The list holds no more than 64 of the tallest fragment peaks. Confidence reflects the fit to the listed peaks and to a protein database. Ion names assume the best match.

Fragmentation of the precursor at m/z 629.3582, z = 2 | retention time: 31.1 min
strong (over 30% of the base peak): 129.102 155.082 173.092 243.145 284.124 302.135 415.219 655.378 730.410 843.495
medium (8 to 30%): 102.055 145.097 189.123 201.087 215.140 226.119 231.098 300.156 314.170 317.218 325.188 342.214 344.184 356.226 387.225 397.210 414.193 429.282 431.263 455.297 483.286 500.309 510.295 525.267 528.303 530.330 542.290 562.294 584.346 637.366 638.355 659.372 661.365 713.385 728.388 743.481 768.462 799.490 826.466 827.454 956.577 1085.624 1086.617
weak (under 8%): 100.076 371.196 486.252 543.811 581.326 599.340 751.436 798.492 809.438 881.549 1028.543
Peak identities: {"189.123": "y2", "317.218": "y3", "431.263": "y4", "530.330": "y5", "659.372": "y6", "730.410": "y7", "843.495": "y8", "956.577": "y9", "1085.624": "y10", "173.092": "b2", "302.135": "b3", "415.219": "b4", "528.303": "b5", "599.340": "b6", "728.388": "b7", "827.454": "b8", "713.385": "y7-NH3", "826.466": "y8-NH3", "155.082": "b2-H2O", "284.124": "b3-H2O", "397.210": "b4-H2O", "510.295": "b5-H2O", "581.326": "b6-H2O", "809.438": "b8-H2O", "145.097": "a2", "387.225": "a4", "500.309": "a5", "201.087": "internal AE", "231.098": "internal TE", "243.145": "internal NK", "300.156": "internal AEV", "314.170": "internal IAE", "342.214": "internal VNK", "344.184": "internal TEL", "455.297": "internal VNKL", "102.055": "immonium E"}
First choice: ATELIAEVNKLG (secure)
Calculated mass: 1256.6976 Da
Precursor mass error: +3.4 ppm
Intensity explained: 69%
From protein: Uncharacterized protein (Celly_0510, F0RA16)
Position in protein: 78-89
Taxon: Cellulophaga lytica
Precursor neutral mass: 1256.702 Da

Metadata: Organisms in this study: Cellulophaga lytica and Pseudosulfitobacter pseudonitzschiae. Experimental condition: material: cells from agar colonies; medium: RMAR agar (1.2% agar). Digestion: trypsin. Instrument and fragmentation method: Orbitrap Exploris 480, HCD.